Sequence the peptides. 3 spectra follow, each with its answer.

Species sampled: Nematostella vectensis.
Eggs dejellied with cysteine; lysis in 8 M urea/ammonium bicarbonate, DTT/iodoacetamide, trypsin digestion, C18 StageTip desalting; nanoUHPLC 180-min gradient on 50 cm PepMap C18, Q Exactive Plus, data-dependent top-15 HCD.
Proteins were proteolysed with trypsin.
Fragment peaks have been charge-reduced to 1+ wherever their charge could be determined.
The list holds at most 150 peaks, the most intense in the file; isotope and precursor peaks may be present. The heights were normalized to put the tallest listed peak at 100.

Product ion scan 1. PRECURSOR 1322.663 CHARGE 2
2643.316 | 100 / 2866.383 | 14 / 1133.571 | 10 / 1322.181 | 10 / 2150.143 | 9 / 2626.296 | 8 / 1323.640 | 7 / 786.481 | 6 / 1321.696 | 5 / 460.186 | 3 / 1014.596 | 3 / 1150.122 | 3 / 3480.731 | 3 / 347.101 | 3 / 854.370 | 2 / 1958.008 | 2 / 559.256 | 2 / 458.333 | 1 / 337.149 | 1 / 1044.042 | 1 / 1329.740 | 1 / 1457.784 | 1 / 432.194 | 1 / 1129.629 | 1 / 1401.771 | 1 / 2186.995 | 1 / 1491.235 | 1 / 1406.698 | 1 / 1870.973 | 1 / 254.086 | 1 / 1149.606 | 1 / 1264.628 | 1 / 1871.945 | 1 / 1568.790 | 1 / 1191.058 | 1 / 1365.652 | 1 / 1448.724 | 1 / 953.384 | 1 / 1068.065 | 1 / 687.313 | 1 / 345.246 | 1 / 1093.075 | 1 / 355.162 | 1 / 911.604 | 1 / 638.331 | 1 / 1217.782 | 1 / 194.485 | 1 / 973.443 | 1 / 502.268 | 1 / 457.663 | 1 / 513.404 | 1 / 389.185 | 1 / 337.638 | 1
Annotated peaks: 345.246 y3, 458.333 y4, 786.481 y7, 1014.596 y9, 1129.629 y10, 1329.740 y12, 1457.784 y14, 1870.973 y18, 1958.008 y19, 1093.075 y21^2, 1149.606 y22^2, 347.101 b3, 460.186 b4, 559.256 b5, 687.313 b6, 2186.995 b21, 1191.058 b23-H2O^2, 432.194 a4
Candidate: AC[Carbamidomethyl]DLVQSGVEQGASLDLDGRDIVVK, 90%
Molecular formula: C110H186N32O41S | Bonds covered: 12 of 24

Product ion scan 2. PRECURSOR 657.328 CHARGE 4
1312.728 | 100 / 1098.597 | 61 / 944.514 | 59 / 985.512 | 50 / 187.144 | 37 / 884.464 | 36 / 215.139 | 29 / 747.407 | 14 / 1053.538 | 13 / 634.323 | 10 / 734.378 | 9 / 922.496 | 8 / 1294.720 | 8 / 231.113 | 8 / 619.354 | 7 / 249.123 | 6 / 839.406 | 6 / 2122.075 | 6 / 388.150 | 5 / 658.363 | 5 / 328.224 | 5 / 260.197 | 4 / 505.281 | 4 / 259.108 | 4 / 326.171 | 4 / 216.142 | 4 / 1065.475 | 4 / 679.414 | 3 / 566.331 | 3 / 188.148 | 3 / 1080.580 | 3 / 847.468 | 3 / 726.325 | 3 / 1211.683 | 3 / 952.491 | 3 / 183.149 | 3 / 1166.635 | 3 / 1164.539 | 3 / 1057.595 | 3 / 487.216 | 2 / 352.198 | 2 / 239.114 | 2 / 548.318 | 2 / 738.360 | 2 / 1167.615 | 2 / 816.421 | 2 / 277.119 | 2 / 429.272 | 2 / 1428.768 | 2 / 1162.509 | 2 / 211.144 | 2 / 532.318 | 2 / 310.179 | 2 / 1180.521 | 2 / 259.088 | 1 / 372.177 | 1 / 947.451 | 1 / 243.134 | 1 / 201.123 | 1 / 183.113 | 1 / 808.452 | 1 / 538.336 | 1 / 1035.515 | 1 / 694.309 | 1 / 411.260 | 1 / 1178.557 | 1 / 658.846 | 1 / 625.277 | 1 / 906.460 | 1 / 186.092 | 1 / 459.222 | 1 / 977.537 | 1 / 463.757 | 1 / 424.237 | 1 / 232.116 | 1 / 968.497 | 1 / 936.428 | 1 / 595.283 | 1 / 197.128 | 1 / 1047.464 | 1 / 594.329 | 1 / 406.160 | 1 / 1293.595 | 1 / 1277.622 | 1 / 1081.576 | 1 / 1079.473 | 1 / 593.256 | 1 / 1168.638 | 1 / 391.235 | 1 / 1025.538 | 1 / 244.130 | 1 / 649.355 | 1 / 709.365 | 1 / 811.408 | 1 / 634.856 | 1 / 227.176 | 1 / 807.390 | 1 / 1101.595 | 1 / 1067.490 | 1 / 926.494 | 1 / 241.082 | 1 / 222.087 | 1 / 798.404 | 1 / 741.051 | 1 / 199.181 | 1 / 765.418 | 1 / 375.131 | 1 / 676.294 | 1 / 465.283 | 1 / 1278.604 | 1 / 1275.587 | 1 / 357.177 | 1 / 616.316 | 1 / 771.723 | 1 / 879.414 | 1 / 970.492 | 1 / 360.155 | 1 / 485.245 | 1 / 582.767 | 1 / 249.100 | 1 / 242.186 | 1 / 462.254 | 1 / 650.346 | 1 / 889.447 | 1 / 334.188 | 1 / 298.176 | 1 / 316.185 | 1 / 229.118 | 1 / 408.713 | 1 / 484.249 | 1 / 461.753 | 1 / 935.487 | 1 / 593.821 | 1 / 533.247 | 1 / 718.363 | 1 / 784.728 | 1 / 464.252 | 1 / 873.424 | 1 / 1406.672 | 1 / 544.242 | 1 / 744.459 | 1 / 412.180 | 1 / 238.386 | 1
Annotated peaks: 532.318 y5, 619.354 y6, 310.179 y6^2, 734.378 y7, 847.468 y8, 424.237 y8^2, 944.514 y9, 1057.595 y10, 593.821 y11^2, 1428.768 y13, 765.418 y14^2, 968.497 y17^2, 2122.075 y19, 741.051 y20^3, 277.119 b2, 406.160 b3, 926.494 y9-H2O, 463.757 y9-H2O^2, 464.252 y9-NH3^2, 1168.638 y11-H2O, 259.108 b2-H2O, 388.150 b3-H2O, 487.216 b4-H2O, 544.242 b5-H2O, 1079.473 b9-H2O, 1180.521 b10-H2O, 1293.595 b11-H2O, 1067.490 b19-H2O^2, 249.123 a2
Candidate: EFEVGEDKYTIEEIPLDSGATRK, 90%
Molecular formula: C115H180N28O42 | Bonds covered: 13 of 22

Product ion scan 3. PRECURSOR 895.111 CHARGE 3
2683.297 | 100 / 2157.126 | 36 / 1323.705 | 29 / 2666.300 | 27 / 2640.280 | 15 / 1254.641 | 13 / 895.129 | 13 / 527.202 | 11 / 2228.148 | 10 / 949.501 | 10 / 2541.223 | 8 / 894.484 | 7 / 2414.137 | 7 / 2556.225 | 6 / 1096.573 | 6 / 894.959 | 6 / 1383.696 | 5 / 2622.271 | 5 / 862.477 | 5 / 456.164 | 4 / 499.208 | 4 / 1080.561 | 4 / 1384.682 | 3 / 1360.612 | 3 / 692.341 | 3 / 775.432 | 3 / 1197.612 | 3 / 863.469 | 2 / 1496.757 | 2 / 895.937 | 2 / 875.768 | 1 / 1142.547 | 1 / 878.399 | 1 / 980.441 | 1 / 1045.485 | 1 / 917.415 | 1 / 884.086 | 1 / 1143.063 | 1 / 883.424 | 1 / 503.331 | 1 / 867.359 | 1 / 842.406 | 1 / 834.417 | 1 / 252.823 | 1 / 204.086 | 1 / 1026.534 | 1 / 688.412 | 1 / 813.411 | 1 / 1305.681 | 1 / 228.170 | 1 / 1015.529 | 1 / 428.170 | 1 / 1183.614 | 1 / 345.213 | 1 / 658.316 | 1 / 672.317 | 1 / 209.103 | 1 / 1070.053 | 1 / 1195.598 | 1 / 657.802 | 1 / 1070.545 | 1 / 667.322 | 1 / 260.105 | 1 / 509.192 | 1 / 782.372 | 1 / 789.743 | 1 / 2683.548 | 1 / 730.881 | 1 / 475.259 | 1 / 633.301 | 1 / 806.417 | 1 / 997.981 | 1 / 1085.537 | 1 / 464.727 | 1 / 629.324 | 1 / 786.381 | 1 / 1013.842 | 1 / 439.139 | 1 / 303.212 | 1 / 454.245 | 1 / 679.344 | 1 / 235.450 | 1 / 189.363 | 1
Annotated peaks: 303.212 y2, 503.331 y4, 1026.534 y8, 1323.705 y11, 730.881 y12^2, 2157.126 y19, 2228.148 y20, 456.164 b4, 527.202 b5, 867.359 b8, 980.441 b9, 1360.612 b13, 1305.681 y11-H2O, 1070.053 y19-H2O^2, 509.192 b5-H2O, 428.170 a4, 499.208 a5, 454.245 internal PGWI, 1070.545 y19-H2O^2 M+1
Candidate: C[Carbamidomethyl]GTHAPGWIVGSHPSLC[Carbamidomethyl]YSLVTRK, 90%
Molecular formula: C118H183N35O33S2 | Bonds covered: 9 of 23